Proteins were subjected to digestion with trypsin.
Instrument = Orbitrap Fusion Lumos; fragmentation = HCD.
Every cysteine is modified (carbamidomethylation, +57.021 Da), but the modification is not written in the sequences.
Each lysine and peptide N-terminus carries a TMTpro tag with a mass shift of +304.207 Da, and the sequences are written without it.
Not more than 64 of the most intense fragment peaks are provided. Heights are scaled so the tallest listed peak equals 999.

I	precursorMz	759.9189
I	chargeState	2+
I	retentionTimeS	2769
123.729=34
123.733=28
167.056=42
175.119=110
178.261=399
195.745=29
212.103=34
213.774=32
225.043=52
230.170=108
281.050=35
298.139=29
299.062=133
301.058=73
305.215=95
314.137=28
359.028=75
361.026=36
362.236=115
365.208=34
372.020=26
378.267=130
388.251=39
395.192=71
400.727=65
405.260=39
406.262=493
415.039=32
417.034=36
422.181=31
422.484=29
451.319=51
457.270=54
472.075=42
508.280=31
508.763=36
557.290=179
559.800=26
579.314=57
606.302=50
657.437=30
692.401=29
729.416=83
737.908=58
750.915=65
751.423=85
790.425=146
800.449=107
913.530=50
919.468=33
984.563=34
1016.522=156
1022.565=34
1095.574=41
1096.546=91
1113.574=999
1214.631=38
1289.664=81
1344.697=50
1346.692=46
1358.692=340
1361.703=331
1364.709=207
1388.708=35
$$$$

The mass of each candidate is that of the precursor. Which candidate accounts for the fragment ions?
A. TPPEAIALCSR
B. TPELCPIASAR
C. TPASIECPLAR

Which one? A, TPPEAIALCSR. Counting the matched b and y ions gives 14 for A, 7 for B and 7 for C.

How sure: 99%
Annotated peaks:
y1: 175.119
internal PEA: 298.139
cleaved tag: 305.215
a1: 378.267
internal PPEA: 395.192
b1: 406.262
y3: 422.181
internal PPEAI: 508.280
y9²⁺: 508.763
y10²⁺: 557.290
internal PPEAIA: 579.314
y5: 606.302
b4: 729.416
precursor-H2O²⁺: 750.915
precursor-H2O²⁺ 13C: 751.423
y7: 790.425
b5: 800.449
b6: 913.530
y8: 919.468
b7: 984.563
y9: 1016.522
y10-NH3: 1096.546
y10: 1113.574